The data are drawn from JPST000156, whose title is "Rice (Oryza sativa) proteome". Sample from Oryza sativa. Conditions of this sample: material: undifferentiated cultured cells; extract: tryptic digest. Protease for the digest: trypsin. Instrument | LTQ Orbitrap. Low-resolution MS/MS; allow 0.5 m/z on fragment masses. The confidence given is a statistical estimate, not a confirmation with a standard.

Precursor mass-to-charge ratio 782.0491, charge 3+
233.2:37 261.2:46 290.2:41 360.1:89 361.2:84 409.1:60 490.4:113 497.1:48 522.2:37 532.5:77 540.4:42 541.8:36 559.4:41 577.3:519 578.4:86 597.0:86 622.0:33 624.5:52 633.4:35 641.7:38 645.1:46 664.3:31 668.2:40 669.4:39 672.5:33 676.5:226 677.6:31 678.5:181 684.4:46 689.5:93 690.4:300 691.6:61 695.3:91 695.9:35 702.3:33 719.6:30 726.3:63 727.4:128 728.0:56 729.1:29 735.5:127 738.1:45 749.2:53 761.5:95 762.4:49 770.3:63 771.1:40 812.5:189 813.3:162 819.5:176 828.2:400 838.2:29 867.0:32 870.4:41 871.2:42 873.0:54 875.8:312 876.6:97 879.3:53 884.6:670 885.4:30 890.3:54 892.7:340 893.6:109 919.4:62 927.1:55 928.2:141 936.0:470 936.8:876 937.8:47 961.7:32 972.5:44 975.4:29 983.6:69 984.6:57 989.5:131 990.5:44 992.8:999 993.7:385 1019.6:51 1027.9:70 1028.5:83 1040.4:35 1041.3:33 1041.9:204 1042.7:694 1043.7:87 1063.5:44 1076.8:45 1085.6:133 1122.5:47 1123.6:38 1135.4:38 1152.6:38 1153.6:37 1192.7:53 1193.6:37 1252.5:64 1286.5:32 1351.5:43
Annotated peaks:
290.2  y2
490.4  y4
577.3  y5
690.4  y6
761.5  y7
989.5  y9
1152.6  y10
532.5  b10++
1192.7  b11
597.0  b11++
678.5  b12++
735.5  b13++
828.2  b15++
884.6  b16++
928.2  b17++
1085.6  b20++
559.4  y5-H2O
875.8  y8 or b16-H2O++
992.8  b18++ or b9
578.4  y5 M+1
691.6  y6 M+1
762.4  y7 M+1
990.5  y9 M+1
1193.6  b11 M+1
Sequence: GMLQAHQIIAEYNNAISEADR
How sure: 99%
Close rivals: -
Matched intensity: 40%; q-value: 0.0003; Taxon: Oryza sativa; Residues the ladder does not order: G1-A10, E18-A19